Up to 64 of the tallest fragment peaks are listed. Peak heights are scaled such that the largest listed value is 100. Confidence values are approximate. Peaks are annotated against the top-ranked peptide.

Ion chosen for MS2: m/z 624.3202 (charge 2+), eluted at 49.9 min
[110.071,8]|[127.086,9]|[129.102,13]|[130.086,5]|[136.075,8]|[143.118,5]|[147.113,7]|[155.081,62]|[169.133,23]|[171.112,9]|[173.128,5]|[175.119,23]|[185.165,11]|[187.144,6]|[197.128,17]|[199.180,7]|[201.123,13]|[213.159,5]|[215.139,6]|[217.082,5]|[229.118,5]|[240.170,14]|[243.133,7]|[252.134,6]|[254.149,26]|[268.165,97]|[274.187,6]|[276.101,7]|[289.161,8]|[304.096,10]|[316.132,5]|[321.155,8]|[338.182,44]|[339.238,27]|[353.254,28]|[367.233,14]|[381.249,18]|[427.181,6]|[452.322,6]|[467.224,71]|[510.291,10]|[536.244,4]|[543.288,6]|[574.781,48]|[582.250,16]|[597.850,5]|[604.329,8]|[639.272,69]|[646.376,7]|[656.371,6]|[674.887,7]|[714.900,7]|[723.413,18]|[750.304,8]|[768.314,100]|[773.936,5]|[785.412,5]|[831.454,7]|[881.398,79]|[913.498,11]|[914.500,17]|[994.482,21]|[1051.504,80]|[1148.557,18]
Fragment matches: {"internal PG-CO": 127.086, "imm(Y)": 136.075, "internal GL-CO": 143.118, "internal PG": 155.081, "a2": 169.133, "internal GL": 171.112, "y1": 175.119, "b2": 197.128, "internal IE-CO": 215.139, "internal IE": 243.133, "b3": 254.149, "internal PGL": 268.165, "y2-NH3": 321.155, "y2": 338.182, "a4": 339.238, "b4": 367.233, "internal PGLI": 381.249, "y3": 467.224, "internal PGLIE": 510.291, "y10++": 574.781, "y4": 582.250, "y5": 639.272, "y6-H2O": 750.304, "y6": 768.314, "y7": 881.398, "y8": 994.482, "y9": 1051.504, "y10": 1148.557}
Candidate peptides:
* VPGLIEGN(+0.98)EYR (99%)
Molecular formula: C55H86N14O19 | Precursor error: +5.2 ppm | Share of listed intensity explained: 76% | Protein: Titin (TTN, Q8WZ42) | Position in protein: 18793-18803 | Measured neutral mass: 1246.626 Da | Stretches of unproven order: none

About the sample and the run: In terms of species, the sample is from Homo sapiens. Recorded for this sample: clinical group: histologically normal; time: adult; material: heart; extract: SDS-PAGE gel protein fractionation; method: gel fractionation, LTQ Orbitrap Elite; fraction: 04. The proteins had been digested by trypsin. How were the ions fragmented? By HCD.